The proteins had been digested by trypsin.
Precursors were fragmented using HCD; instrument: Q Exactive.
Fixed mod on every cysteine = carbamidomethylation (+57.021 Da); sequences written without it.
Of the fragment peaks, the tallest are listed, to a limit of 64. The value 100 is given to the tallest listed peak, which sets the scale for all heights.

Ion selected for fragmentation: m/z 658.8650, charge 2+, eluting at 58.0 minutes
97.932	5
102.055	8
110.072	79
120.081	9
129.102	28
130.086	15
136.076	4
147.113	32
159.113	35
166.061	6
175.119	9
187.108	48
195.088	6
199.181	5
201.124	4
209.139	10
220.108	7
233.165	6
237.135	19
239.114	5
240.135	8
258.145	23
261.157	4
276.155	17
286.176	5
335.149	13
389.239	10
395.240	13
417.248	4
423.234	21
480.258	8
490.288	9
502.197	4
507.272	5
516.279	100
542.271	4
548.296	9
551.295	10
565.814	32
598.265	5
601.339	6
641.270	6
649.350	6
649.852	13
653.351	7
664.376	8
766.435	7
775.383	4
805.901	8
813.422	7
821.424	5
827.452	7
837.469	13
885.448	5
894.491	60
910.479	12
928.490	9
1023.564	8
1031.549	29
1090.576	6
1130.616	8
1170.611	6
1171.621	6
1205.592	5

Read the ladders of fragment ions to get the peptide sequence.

In neutral form, the 2+ precursor at m/z 658.8650 has a mass of 1315.715 Da.

y-ion ladder, read starting at the C-terminus, from H2O plus a proton (19.018):
y1 147.113: +128.095 = K
y2 276.155: +129.042 = E
y3 389.239: +113.084 = L/I
y4 490.288: +101.049 = T
y5 653.351: +163.063 = Y
y6 766.435: +113.084 = L/I
y7 837.469: +71.034 = A
y8 894.491: +57.022 = G
y9 1031.549: +137.058 = H
y10 1130.616: +99.067 = V
MH+ minus the last y ion: 186.11 = a gap, perhaps S + V

b series | from N-terminus | start H+ (1.007):
b2 187.108: +186.101 = a gap, perhaps S + V
b3 286.176: +99.068 = V
b4 423.234: +137.058 = H
b5 480.258: +57.024 = G
b6 551.295: +71.037 = A
b7 664.376: +113.081 = L/I
b9 928.490: +264.114 = a gap, perhaps T + Y
b11 1170.611: +242.121 = a gap, perhaps E + L/I, or K + N, or N + Q
MH+ less water exceeds the last b ion by 128.10, corresponding to K

That gives [gap 186.101]VHGALYTLEK; these steps do not settle the rest. L = Leu or Ile.

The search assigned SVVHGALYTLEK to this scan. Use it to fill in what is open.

SV accounts for the 186.101 gap (calc. 186.100).
Whole peptide: calculated 1315.714 Da, measured 1315.715.

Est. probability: 99%
Peak annotations: 147.113 is y1 +K; 276.155 is y2 +E; 389.239 is y3 +L; 490.288 is y4 +T; 653.351 is y5 +Y; 766.435 is y6 +L; 837.469 is y7 +A; 894.491 is y8 +G; 1031.549 is y9 +H; 516.279 is y9^2+; 1130.616 is y10 +V; 565.814 is y10^2+; 187.108 is b2 +SV; 286.176 is b3 +V; 423.234 is b4 +H; 480.258 is b5 +G; 551.295 is b6 +A; 664.376 is b7 +L; 928.490 is b9 +YT; 1170.611 is b11 +LE; 129.102 is y1-H2O; 130.086 is y1-NH3; 258.145 is y2-H2O; 507.272 is y9-H2O^2+; 910.479 is b9-H2O; 1023.564 is b10-H2O; 159.113 is a2; 395.240 is a4; 649.852 is parent-H2O^2+; 195.088 is internal HG; 209.139 is internal VH-CO; 237.135 is internal VH; 102.055 is Imm-E; 110.072 is Imm-H; 136.076 is Imm-Y; 1171.621 is b11 isotope